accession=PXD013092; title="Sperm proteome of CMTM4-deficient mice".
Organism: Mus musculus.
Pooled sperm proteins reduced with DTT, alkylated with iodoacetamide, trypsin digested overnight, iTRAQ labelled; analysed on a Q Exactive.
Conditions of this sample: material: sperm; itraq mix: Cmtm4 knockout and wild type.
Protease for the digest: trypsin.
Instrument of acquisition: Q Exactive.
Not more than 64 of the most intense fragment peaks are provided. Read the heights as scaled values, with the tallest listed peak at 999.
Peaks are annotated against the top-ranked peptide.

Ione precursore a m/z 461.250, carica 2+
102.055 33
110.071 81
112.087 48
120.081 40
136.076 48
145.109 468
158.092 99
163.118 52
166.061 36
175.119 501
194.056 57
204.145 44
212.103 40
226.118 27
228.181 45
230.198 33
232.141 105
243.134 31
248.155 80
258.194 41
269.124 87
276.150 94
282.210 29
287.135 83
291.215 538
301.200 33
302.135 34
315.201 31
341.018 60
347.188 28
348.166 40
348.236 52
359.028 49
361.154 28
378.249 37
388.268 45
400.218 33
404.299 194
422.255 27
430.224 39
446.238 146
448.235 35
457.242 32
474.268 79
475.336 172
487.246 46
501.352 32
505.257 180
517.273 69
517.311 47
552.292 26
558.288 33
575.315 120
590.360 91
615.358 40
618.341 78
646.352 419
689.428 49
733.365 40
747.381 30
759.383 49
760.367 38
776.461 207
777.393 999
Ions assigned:
175.12	y1
474.27	y4
575.32	y5
646.35	y6
276.15	b1
347.19	b2
448.24	b3
505.26	b4
618.34	b5
747.38	b6
158.09	y1-NH3
287.14	y2-NH3
400.22	y3-NH3
457.24	y4-NH3
558.29	y5-NH3
430.22	b3-H2O
487.25	b4-H2O
248.16	a1
102.06	Imm-E
112.09	Imm-R-NH3
145.11	cleaved tag
Potential peptides:
#1 (+144.10)-MATGLER, probability 0.99
Modifications: an iTRAQ 4-plex tag on the N-terminus | Calculated monoisotopic mass: 920.4871 Da | Explained intensity: 39% | Stretches of unproven order: none